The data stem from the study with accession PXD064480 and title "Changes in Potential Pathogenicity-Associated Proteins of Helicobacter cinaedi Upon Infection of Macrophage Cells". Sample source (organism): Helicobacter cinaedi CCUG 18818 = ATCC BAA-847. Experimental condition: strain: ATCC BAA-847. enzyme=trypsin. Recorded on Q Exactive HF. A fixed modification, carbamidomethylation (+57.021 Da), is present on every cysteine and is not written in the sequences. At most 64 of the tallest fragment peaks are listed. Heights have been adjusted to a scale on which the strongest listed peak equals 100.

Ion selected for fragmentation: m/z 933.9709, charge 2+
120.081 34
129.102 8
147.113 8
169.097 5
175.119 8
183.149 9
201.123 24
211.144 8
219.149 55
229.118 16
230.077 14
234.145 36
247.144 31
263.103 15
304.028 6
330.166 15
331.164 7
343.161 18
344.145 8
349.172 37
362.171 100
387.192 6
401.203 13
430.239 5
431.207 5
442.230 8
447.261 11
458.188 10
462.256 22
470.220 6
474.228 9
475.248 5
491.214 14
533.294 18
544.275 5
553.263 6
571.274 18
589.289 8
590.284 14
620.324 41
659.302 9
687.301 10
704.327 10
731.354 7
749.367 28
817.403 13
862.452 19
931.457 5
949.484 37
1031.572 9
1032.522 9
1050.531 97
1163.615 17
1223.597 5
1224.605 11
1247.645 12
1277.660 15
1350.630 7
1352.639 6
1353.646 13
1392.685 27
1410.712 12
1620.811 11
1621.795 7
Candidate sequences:
1. VFDIDNITSLESAIDSK [99%]
Error: +0.8 ppm
Bond coverage: 15 of 16
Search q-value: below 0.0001
From protein: O-acetylhomoserine (Thiol)-lyase (metY, A0AAI8ML10)
Location: 134-150
Measured neutral mass: 1865.927 Da
Order taken from the database: V1-F2
Identified fragments: 147.11 y1, 234.15 y2, 349.17 y3, 462.26 y4, 533.29 y5, 620.32 y6, 749.37 y7, 862.45 y8, 949.48 y9, 1050.53 y10, 1163.62 y11, 1277.66 y12, 1392.69 y13, 247.14 b2, 362.17 b3, 590.28 b5, 704.33 b6, 817.40 b7, 129.10 y1-H2O, 331.16 y3-H2O, 731.35 y7-H2O, 1032.52 y10-H2O, 687.30 b6-NH3, 219.15 a2, 201.12 int. SL, 229.12 int. DI, 230.08 int. DN, 263.10 int. FD, 330.17 int. SLE, 343.16 int. IDN, 344.15 int. DID, 401.20 int. LESA, 458.19 int. DIDN, 491.21 int. FDID, 120.08 imm F